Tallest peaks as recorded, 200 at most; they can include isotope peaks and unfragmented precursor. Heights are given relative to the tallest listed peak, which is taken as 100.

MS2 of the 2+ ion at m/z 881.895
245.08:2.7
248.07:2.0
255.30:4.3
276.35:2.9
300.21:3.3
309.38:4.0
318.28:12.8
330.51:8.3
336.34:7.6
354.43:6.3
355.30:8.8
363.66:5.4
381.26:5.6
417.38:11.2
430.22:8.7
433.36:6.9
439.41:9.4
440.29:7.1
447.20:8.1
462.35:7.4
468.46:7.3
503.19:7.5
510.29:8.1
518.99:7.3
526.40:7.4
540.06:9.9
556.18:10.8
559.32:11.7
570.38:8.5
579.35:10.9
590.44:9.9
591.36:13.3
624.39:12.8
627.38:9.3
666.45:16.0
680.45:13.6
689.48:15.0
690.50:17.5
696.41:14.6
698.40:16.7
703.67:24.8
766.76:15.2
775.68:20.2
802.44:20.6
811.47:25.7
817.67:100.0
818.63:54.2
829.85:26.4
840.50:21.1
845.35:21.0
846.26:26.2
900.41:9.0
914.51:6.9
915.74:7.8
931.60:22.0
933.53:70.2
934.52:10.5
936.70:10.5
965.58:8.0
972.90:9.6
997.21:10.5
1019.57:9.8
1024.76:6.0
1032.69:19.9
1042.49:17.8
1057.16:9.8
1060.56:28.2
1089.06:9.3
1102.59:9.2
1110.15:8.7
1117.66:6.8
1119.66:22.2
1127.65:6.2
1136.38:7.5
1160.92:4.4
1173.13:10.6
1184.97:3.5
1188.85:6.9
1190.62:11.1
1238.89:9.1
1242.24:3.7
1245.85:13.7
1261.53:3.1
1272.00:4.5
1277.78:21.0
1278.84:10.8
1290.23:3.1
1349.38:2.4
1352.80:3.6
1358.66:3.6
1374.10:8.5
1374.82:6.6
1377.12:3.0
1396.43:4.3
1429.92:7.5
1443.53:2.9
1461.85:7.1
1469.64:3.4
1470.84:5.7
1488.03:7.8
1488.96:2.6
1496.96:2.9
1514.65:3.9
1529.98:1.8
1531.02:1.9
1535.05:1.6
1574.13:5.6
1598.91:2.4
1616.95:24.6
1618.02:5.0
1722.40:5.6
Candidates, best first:
* (+57.02)-GQGSVSASVTEGQQNEQ (moderate)
Measured neutral mass: 1761.775 Da
Peak identities: 276.35 y(2)+; 933.53 y(8)+; 1032.69 y(9)+; 1119.66 y(10)+; 1190.62 y(11)+; 1277.78 y(12)+; 300.21 b(3)+; 931.60 b(10)+; 1060.56 b(11)+; 1117.66 b(12)+; 1245.85 b(13)+; 1616.95 b(16)+; 468.46 b(5)-H2O+; 627.38 b(7)-NH3+; 1470.84 b(15)-NH3+; 1598.91 b(16)-H2O+; 934.52 y(8)+ isotope; 1278.84 y(12)+ isotope; 1618.02 b(16)+ isotope

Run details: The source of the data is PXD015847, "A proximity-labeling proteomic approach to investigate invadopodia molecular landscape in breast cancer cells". The sample comes from Homo sapiens. Enzyme: trypsin. Instrument = LTQ Orbitrap Velos. Fragment m/z values are accurate only to about 0.5.